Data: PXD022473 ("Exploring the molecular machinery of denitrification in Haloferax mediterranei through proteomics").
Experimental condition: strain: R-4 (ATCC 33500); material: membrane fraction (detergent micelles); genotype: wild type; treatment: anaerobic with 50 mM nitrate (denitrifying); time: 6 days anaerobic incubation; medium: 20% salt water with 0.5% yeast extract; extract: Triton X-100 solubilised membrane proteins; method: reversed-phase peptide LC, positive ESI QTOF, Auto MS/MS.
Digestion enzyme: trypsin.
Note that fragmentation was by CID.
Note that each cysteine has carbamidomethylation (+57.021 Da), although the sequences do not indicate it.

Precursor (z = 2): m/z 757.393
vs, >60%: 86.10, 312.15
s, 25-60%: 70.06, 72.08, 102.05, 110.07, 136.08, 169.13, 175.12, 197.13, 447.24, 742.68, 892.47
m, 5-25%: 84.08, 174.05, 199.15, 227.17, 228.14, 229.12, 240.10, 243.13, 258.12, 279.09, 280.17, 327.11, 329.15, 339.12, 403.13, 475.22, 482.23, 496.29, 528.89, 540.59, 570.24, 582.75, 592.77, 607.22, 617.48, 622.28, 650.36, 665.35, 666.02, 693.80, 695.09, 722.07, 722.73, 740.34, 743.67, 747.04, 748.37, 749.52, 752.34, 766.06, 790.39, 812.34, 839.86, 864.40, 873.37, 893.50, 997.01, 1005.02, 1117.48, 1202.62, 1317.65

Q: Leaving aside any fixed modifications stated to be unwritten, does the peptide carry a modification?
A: Modifications to report: none.

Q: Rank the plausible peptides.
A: PVDYFIEGGTLFR, high

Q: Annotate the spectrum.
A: 86.10 immonium L/I, 312.15 b3+, 197.13 b2+, 70.06 immonium P, 169.13 a2+, 136.08 immonium Y, 72.08 immonium V, 892.47 y8+, 175.12 y1+, 102.05 immonium E, 475.22 b4+, 650.36 y6+, 622.28 b5+, 1317.65 y11+, 748.37 prec-H2O++, 1202.62 y10+, 864.40 b7+, 243.13 int(IE), 279.09 int(DY)